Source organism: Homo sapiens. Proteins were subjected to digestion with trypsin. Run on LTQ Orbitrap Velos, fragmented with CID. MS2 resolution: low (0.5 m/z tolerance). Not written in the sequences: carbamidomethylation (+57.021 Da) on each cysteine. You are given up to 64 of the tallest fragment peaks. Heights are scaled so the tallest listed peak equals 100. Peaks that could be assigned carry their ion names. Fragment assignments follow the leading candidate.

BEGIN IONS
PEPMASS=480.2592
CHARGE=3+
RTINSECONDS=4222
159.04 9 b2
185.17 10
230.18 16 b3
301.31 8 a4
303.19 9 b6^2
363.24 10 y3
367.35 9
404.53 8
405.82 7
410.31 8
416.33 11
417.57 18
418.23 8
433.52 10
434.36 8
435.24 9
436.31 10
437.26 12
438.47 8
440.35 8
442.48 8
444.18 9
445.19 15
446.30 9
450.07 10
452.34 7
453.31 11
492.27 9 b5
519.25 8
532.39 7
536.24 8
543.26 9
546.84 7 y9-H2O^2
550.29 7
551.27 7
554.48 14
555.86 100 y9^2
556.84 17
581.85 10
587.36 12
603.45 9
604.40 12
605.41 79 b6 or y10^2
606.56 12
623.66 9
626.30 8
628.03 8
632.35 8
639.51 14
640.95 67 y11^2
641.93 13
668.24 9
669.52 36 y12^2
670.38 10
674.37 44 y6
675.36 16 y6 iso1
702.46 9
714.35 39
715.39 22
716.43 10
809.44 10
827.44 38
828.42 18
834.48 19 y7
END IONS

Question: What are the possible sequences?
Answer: TGAVYLCPLTAHK[Label:13C(6)15N(2)]
Estimated confidence: 0.99

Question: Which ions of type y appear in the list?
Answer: y3, y6, y7, y9, y11 and y12.

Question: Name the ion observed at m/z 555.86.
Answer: The ion at m/z 555.86 is y9^2, corresponding to the last 9 residues (YLCPLTAHK), charge 2+.

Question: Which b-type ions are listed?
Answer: b2, b3, b5 and b6.

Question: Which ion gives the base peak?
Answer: The peak at m/z 555.86 comes from y9^2, that is, the last 9 residues (YLCPLTAHK), charge 2+.